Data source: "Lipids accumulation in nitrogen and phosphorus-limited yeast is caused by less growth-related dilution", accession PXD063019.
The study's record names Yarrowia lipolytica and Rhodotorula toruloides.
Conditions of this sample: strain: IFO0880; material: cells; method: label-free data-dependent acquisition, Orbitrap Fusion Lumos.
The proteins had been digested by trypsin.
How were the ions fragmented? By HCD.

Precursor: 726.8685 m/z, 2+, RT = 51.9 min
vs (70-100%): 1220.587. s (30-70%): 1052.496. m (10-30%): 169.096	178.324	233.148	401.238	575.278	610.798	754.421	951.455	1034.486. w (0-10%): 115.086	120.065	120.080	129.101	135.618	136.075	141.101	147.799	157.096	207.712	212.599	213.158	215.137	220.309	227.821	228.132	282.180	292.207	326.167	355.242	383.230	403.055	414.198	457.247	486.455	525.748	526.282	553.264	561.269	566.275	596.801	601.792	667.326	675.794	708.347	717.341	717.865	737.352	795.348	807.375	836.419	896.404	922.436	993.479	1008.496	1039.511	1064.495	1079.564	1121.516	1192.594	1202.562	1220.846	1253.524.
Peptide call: GVAADVSHVDTPAIT - very high
Theoretical neutral mass: 1451.7256 Da; Intensity explained: 68%; Termini: one end was not made by the enzyme; Stretches of unproven order: G1-V2, A4-D5, V6-H8
Fragment matches: 1220.587 b13+, 1052.496 b11+, 610.798 b13++, 1034.486 b11-H2O+, 401.238 y4+, 169.096 int PA, 951.455 b10+, 233.148 y2+, 575.278 b12++, 228.132 b3+, 282.180 int PAI, 129.101 a2+, 836.419 b9+, 601.792 b13-H2O++, 1202.562 b13-H2O+, 737.352 b8+, 566.275 b12-H2O++, 1192.594 a13+, 215.137 y2-H2O+, 157.096 b2+, 383.230 y4-H2O+, 141.101 int PA-CO, 717.865 parent-H2O++, 120.065 y1+, 414.198 b5+